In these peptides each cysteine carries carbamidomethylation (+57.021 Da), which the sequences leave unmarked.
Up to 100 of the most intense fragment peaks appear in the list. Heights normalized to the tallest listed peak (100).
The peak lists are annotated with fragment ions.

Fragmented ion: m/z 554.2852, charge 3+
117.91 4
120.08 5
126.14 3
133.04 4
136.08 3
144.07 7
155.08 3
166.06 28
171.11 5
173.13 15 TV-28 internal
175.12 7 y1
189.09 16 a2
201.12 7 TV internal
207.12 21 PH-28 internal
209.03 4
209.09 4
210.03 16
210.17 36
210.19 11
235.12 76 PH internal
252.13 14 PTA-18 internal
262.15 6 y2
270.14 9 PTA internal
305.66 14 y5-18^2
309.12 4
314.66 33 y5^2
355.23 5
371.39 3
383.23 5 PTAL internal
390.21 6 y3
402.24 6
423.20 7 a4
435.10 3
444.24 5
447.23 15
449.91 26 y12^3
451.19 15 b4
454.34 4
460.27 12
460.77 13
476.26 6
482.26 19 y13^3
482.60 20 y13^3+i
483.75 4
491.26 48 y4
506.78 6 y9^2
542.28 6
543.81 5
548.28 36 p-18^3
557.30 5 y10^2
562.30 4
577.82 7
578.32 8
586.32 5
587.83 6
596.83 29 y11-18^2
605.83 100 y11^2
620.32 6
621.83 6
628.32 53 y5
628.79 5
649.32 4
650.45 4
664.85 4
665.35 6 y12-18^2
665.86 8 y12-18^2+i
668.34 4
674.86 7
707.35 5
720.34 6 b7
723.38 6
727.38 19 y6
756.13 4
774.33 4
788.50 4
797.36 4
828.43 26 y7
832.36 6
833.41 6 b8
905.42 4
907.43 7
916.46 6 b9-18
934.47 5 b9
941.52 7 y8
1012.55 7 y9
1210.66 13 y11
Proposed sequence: DTPHPTALTVHTQSR (secure)
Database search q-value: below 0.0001
Source protein: DUF971 domain-containing protein (H16_A0444, Q0KEH7)
Protein's organism: Cupriavidus necator

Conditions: Source species: Cupriavidus necator H16. Conditions of this sample: strain: H16 (DSM 428); genome: GCA_000009285.2; material: whole cells; setting: chemostat steady state; medium: minimal medium, ammonium limitation (fructose carbon source); dilution rate: 0.25 per hour. Cleavage enzyme: trypsin. The instrument in this experiment was Q Exactive HF; ions were fragmented by HCD.